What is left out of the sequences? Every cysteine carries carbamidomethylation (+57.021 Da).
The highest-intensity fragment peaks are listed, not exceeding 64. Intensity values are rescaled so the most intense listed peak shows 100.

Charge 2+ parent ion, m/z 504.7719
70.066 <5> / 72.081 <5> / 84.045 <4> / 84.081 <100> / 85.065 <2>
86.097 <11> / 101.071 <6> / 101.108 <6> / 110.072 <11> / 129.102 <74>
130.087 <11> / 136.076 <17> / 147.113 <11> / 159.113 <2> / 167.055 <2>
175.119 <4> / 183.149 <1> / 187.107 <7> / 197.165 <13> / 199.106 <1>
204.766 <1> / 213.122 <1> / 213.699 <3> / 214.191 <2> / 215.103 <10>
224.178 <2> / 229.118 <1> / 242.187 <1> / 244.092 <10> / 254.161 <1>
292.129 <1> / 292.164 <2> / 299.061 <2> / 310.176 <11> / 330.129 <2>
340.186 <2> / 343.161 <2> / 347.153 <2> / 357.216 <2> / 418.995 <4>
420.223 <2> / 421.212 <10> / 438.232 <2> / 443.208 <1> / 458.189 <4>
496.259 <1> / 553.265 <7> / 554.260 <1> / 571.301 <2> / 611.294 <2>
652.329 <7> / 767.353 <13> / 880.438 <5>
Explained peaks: y1 +K 147.113 | y2 +Y 310.176 | y3 +Q 438.232 | y4 +D 553.265 | y5 +V 652.329 | y6 +D 767.353 | y7 +I 880.438 | b2 +KI 242.187 | b3 +D 357.216 | b5 +VD 571.301 | y1-H2O 129.102 | y1-NH3 130.087 | y2-H2O 292.164 | y3-H2O 420.223 | y3-NH3 421.212 | b2-H2O 224.178 | b3-NH3 340.186 | a1 101.108 | a2 214.191 | precursor-NH3++ 496.259 | internal DVD 330.129 | internal VDQ 343.161 | internal DVDQ 458.189 | imm V 72.081 | imm Q-NH3 84.045 | imm K-NH3 84.081 | imm L/I 86.097 | imm Q 101.071 | imm Y 136.076
Best match: KIDVDQYK (prob. 0.99)
Mods: none
Calculated monoisotopic mass: 1007.5288 Da
Precursor error: +0.5 ppm
Intensity explained: 78%

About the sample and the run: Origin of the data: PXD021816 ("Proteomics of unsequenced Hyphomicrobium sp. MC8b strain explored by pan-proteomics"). Taxonomy: Hyphomicrobium sp. MC8b. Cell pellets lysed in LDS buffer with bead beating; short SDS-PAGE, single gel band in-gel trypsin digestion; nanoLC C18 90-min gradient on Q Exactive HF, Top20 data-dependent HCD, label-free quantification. Sample details: strain: MC8b; material: cells; medium: mineral minimal medium; time: exponential phase; genome: PRJEB40967. Proteolysis: trypsin. Spectra from Q Exactive HF.